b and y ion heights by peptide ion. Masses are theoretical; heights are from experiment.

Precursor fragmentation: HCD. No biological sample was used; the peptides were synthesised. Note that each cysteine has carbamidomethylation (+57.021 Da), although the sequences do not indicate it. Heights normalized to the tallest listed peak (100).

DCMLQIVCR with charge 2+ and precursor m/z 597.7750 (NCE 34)
BEGIN PEAKS
175.119 Th, 62 = y1
276.065 Th, 100 = b2
335.150 Th, 21 = y2
407.105 Th, 34 = b3
434.218 Th, 33 = y3
520.189 Th, 7 = b4
547.302 Th, 47 = y4
648.248 Th, 3 = b5
675.361 Th, 77 = y5
788.445 Th, 53 = y6
919.485 Th, 35 = y7
END PEAKS

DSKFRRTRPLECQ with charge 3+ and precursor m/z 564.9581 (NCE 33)
BEGIN PEAKS
147.076 Th, 100 = y1
307.107 Th, 33 = y2
524.294 Th, 17 = b8(2+)
693.884 Th, 17 = b11(2+)
END PEAKS

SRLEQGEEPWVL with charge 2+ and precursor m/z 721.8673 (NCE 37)
BEGIN PEAKS
132.102 Th, 7 = y1
231.170 Th, 13 = y2
244.140 Th, 3 = b2
400.698 Th, 2 = b7(2+)
465.220 Th, 3 = b8(2+)
486.267 Th, 12 = b4
513.746 Th, 3 = b9(2+)
514.302 Th, 2 = y4
606.786 Th, 8 = b10(2+)
614.326 Th, 14 = b5
656.320 Th, 5 = b11(2+)
671.347 Th, 12 = b6
772.388 Th, 14 = y6
800.390 Th, 37 = b7
929.432 Th, 100 = b8
1026.485 Th, 13 = b9
1212.564 Th, 37 = b10
END PEAKS

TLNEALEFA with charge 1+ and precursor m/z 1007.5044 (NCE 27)
BEGIN PEAKS
215.139 Th, 20 = b2
237.123 Th, 10 = y2
329.182 Th, 23 = b3
458.225 Th, 46 = b4
529.262 Th, 100 = b5
642.346 Th, 56 = b6
771.388 Th, 81 = b7
918.457 Th, 43 = b8
END PEAKS

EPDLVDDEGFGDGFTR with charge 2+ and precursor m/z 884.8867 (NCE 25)
BEGIN PEAKS
175.119 Th, 5 = y1
227.103 Th, 1 = b2
276.167 Th, 8 = y2
342.130 Th, 3 = b3
423.235 Th, 2 = y3
455.214 Th, 8 = b4
480.257 Th, 17 = y4
554.282 Th, 9 = b5
595.283 Th, 6 = y5
652.305 Th, 31 = y6
657.784 Th, 2 = y12(2+)
669.309 Th, 2 = b6
714.326 Th, 2 = y13(2+)
784.336 Th, 2 = b7
799.373 Th, 11 = y7
820.365 Th, 7 = y15(2+)
856.395 Th, 35 = y8
913.379 Th, 2 = b8
985.437 Th, 16 = y9
1100.464 Th, 22 = y10
1215.491 Th, 100 = y11
1289.517 Th, 1 = b12
1314.560 Th, 31 = y12
1427.644 Th, 3 = y13
1542.671 Th, 3 = y14
END PEAKS

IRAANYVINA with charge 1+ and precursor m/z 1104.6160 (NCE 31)
BEGIN PEAKS
270.192 Th, 34 = b2
341.230 Th, 36 = b3
412.267 Th, 36 = b4
526.310 Th, 57 = b5
788.441 Th, 36 = b7
901.525 Th, 38 = b8
1015.568 Th, 100 = b9
END PEAKS

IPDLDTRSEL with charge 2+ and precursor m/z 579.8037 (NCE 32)
BEGIN PEAKS
132.102 Th, 2 = y1
211.144 Th, 4 = b2
326.171 Th, 10 = b3
504.278 Th, 2 = y4
514.256 Th, 9 = b9(2+)
523.262 Th, 100 = y9(2+)
605.325 Th, 36 = y5
720.352 Th, 24 = y6
833.436 Th, 31 = y7
948.463 Th, 50 = y8
1027.505 Th, 1 = b9
1045.516 Th, 29 = y9
END PEAKS

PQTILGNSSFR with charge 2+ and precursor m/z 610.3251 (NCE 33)
BEGIN PEAKS
175.119 Th, 10 = y1
226.119 Th, 75 = b2
322.187 Th, 2 = y2
327.166 Th, 40 = b3
390.704 Th, 1 = y7(2+)
409.219 Th, 3 = y3
440.250 Th, 12 = b4
496.251 Th, 7 = y4
667.316 Th, 71 = y6
780.400 Th, 74 = y7
893.484 Th, 35 = y8
994.532 Th, 100 = y9
1122.590 Th, 15 = y10
END PEAKS

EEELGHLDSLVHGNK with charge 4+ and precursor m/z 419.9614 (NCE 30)
BEGIN PEAKS
147.113 Th, 22 = y1
228.122 Th, 56 = y4(2+)
259.092 Th, 4 = b2
261.156 Th, 14 = y2
277.656 Th, 18 = y5(2+)
318.177 Th, 51 = y3
334.198 Th, 3 = y6(2+)
373.868 Th, 41 = y10(3+)
377.714 Th, 24 = y7(2+)
392.876 Th, 98 = y11(3+)
430.570 Th, 32 = y12(3+)
435.227 Th, 20 = y8(2+)
455.236 Th, 100 = y4
473.584 Th, 6 = y13(3+)
491.769 Th, 31 = y9(2+)
554.305 Th, 41 = y5
560.299 Th, 14 = y10(2+)
588.810 Th, 24 = y11(2+)
645.352 Th, 5 = y12(2+)
667.389 Th, 7 = y6
754.421 Th, 12 = y7
869.448 Th, 12 = y8
982.532 Th, 9 = y9
END PEAKS

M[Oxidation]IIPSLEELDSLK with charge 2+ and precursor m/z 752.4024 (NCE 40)
BEGIN PEAKS
147.113 Th, 15 = y1
260.197 Th, 6 = y2
261.127 Th, 100 = b2
347.229 Th, 20 = y3
374.211 Th, 84 = b3
462.256 Th, 20 = y4
565.801 Th, 3 = y10(2+)
575.340 Th, 19 = y5
704.383 Th, 14 = y6
833.425 Th, 12 = y7
946.509 Th, 10 = y8
1033.541 Th, 14 = y9
1130.594 Th, 70 = y10
1243.678 Th, 8 = y11
END PEAKS

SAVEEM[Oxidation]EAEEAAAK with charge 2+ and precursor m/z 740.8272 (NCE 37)
BEGIN PEAKS
147.113 Th, 32 = y1
159.076 Th, 100 = b2
218.150 Th, 45 = y2
258.145 Th, 51 = b3
289.187 Th, 42 = y3
360.224 Th, 56 = y4
387.187 Th, 12 = b4
483.216 Th, 4 = y9(2+)
489.267 Th, 38 = y5
516.230 Th, 4 = b5
618.309 Th, 38 = y6
689.346 Th, 48 = y7
818.389 Th, 35 = y8
863.345 Th, 1 = b8
965.424 Th, 14 = y9
1094.467 Th, 13 = y10
1223.510 Th, 10 = y11
1322.578 Th, 1 = y12
END PEAKS